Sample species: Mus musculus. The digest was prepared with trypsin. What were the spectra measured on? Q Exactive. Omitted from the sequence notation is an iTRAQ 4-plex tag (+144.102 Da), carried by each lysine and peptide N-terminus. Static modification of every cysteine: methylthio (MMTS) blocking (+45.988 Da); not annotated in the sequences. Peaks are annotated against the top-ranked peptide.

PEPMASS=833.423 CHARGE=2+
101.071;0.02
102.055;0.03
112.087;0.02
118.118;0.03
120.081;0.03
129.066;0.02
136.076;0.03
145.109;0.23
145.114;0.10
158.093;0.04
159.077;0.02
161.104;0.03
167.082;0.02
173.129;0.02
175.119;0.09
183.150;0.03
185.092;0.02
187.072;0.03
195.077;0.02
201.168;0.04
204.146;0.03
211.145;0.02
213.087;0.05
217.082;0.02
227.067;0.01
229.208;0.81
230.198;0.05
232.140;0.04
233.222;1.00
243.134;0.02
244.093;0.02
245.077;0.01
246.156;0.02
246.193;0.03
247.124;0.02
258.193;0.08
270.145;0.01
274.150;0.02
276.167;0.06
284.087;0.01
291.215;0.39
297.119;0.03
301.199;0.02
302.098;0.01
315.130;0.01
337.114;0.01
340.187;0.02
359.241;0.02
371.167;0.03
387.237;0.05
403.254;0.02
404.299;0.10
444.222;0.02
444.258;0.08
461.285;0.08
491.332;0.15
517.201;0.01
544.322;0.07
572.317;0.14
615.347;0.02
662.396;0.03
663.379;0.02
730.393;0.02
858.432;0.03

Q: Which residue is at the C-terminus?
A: It is lysine (K).

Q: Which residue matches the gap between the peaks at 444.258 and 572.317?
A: The match is glutamine (Q): gap 128.059, residue mass 128.059.

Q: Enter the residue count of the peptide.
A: A total of 13 residues.

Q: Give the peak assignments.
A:
101.071: imm. Q
102.055: imm. E
145.109: intact tag
230.198: a1
258.193: b1
284.087: GED-H2O internal
291.215: y1
297.119: EGQ-H2O internal
302.098: GED internal
315.130: EGQ internal
359.241: a2
387.237: b2
404.299: y2
444.258: b3
491.332: y3
544.322: a4
572.317: b4
662.396: y5

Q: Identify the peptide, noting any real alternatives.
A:
  LEGQMGEDGNSIK (firm)

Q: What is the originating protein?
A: Neural cell adhesion molecule 1 (Ncam1, P13595), residues 607 to 619; number of other genes with the same peptide: 1.